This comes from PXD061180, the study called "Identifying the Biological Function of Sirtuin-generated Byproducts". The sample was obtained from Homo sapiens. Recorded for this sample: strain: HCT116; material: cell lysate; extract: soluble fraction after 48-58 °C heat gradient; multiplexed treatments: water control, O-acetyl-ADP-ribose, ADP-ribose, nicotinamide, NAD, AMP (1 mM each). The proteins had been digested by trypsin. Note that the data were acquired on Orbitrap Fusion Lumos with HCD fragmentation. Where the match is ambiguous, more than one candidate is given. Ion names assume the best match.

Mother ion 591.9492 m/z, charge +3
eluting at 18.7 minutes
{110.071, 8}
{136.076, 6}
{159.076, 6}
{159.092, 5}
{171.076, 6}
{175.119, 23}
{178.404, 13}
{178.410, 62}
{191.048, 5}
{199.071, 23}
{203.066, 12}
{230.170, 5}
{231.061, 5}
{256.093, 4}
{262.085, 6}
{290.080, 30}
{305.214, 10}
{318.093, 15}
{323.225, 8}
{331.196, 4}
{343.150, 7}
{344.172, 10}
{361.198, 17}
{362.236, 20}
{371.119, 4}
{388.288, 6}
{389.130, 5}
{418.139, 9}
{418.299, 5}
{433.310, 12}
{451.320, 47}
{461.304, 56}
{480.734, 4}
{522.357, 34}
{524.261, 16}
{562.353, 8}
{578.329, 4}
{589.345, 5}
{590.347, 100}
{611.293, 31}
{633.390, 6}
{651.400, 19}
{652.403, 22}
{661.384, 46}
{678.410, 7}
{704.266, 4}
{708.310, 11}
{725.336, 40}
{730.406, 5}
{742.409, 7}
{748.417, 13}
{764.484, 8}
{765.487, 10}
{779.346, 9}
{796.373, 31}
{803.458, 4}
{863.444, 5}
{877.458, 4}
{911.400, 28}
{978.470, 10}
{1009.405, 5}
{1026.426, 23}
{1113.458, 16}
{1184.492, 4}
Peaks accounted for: 175.119: y(1) +R | 361.198: y(2) +W | 524.261: y(3) +Y | 611.293: y(4) +S | 725.336: y(5) +N | 796.373: y(6) +A | 911.400: y(7) +D | 1026.426: y(8) +D | 1113.458: y(9) +S | 1184.492: y(10) +A | 362.236: b(1) +(tmtpro)-G | 461.304: b(2) +V | 590.347: b(3) +E | 661.384: b(4) +A | 748.417: b(5) +S | 863.444: b(6) +D | 978.470: b(7) +D | 344.172: y(2)-NH3 | 708.310: y(5)-NH3 | 779.346: y(6)-NH3 | 1009.405: y(8)-NH3 | 730.406: b(5)-H2O | 433.310: a(2) | 562.353: a(3) | 633.390: a(4) | 159.076: int(AS) | 203.066: int(SD) | 231.061: int(DD) | 318.093: int(SDD) | 389.130: int(ASDD) | 136.076: imm. Y | 159.092: imm. W | 305.214: whole tag
What it could be:
#1 (tmtpro)-GVEASDDANSYWR, probability 0.99
Calculated monoisotopic mass: 1772.8290 Da
Error: -1.8 ppm
Intensity explained: 61%
Backbone bonds with an ion: 12 of 12
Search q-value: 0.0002
Protein match: Stromal cell-derived factor 2-like protein 1 (SDF2L1, Q9HCN8)
Location: 71-83
Protein's organism: Homo sapiens
Cleavage: one end was not made by the enzyme
Residues the ladder does not order: none